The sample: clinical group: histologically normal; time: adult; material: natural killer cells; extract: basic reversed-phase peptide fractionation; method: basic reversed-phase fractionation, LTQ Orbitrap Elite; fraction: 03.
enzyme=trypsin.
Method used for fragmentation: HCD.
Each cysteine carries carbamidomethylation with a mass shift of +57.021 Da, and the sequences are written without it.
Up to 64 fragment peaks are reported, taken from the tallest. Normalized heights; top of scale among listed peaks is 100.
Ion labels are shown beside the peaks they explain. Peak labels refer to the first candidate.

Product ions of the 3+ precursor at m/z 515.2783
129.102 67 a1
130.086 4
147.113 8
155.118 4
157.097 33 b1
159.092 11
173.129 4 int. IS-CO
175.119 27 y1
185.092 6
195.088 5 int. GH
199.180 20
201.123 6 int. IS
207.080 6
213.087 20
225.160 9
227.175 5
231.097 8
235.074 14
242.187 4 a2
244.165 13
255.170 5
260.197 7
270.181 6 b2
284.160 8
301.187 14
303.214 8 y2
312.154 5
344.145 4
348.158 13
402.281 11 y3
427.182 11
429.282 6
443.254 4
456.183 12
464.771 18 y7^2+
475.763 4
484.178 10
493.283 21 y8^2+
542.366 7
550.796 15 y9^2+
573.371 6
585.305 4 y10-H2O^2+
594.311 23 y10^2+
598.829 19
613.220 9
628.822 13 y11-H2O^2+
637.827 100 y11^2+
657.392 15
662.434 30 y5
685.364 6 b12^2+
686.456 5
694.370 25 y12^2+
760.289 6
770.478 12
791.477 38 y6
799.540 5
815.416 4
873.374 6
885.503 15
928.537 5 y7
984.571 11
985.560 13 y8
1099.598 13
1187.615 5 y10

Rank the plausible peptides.
[+43.0058]-LISSDGHEFIVKR
Confidence: near certain
Probably mixed in: M[+15.9949]SLPDVDLDLKGPK (3+), giving y1 147.113, b2 235.074, y2 244.165, y3 301.187, b3 348.158, y4 429.282, y5 542.366, y6 657.392, y7 770.478, y8 885.503, y9 984.571, y10 1099.598